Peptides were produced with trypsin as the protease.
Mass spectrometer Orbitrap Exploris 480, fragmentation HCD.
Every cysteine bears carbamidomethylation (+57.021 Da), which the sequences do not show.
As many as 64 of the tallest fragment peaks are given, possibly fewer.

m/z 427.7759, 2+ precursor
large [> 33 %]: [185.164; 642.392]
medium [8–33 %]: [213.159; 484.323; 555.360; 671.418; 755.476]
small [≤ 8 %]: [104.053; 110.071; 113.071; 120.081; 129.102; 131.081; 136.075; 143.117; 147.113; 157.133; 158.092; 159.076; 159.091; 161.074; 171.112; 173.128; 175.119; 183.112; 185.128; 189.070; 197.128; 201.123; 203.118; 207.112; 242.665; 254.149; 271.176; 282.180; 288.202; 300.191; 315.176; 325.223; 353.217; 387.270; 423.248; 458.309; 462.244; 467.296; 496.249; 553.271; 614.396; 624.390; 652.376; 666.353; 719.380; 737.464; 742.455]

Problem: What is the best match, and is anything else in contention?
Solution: {"VLSAPVIR": "high, 99%"}

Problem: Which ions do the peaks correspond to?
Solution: int. SA-28 at 131.081; y1-17 at 158.092; int. SA at 159.076; int. LS-28 at 173.128; y1 at 175.119; int. LS-18 at 183.112; a2 at 185.164; int. PV at 197.128; int. LS at 201.123; b2 at 213.159; y4^2 at 242.665; y2-17 at 271.176; b3-18 at 282.180; y2 at 288.202; b3 at 300.191; b4-18 at 353.217; y3 at 387.270; y4-17 at 467.296; y4 at 484.323; y5 at 555.360; y6 at 642.392; y7-18 at 737.464; y7 at 755.476
Probable second peptide in the scan: LAGGVAVIR/2 at m/z 428.27, with b2 at 185.128; y4 at 458.309; y6 at 614.396; y7 at 671.418; y8 at 742.455